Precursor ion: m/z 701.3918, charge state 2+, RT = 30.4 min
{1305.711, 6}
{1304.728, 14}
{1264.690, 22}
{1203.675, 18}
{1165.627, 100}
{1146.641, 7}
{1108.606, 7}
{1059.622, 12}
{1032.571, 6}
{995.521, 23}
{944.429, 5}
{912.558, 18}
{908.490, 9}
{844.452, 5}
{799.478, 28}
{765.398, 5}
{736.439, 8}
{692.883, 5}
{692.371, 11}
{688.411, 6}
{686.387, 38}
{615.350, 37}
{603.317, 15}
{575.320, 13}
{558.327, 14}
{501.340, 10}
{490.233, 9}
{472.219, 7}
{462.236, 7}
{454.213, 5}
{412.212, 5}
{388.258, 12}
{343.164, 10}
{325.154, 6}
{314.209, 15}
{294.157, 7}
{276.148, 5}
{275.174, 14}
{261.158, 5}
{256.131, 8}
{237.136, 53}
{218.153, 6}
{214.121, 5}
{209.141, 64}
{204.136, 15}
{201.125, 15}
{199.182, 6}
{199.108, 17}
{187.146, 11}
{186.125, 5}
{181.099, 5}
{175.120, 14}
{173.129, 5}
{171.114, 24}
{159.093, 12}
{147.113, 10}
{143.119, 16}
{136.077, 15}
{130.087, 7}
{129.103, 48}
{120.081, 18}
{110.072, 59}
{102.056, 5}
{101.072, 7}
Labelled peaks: {"120.081": "immonium F", "129.103": "y1-H2O", "130.087": "y1-NH3", "147.113": "y1", "171.114": "a2", "181.099": "b2-H2O", "186.125": "y2-H2O", "199.108": "b2", "204.136": "y2", "214.121": "int(GVG)", "256.131": "b3", "325.154": "b4-H2O", "343.164": "b4", "462.236": "a5", "472.219": "b5-H2O", "490.233": "b5", "558.327": "y6", "575.320": "a6", "603.317": "b6", "615.350": "y7", "686.387": "y8", "692.883": "precursor-NH3^2+", "799.478": "y9", "844.452": "b9", "912.558": "y10", "1059.622": "y11", "1203.675": "y13", "1304.728": "y14"}
Best match: PTGSFLLAGPTGVGK (prob. 99%)
Precursor error: +1.9 ppm | Share of listed intensity explained: 42% | Bonds covered: 11 of 14 | Measured neutral mass: 1400.769 Da

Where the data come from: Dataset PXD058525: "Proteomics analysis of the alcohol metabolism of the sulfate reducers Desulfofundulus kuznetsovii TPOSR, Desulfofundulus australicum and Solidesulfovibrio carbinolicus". Experimental condition: material: cells; genotype: wild type; treatment: electron donor: methanol; dose: 20 mM; medium: sulfate basal medium with cobalt and vitamin B12; time: mid-exponential phase. Digested with trypsin. The measurements used Orbitrap Exploris 480 as the mass spectrometer and HCD for fragmentation.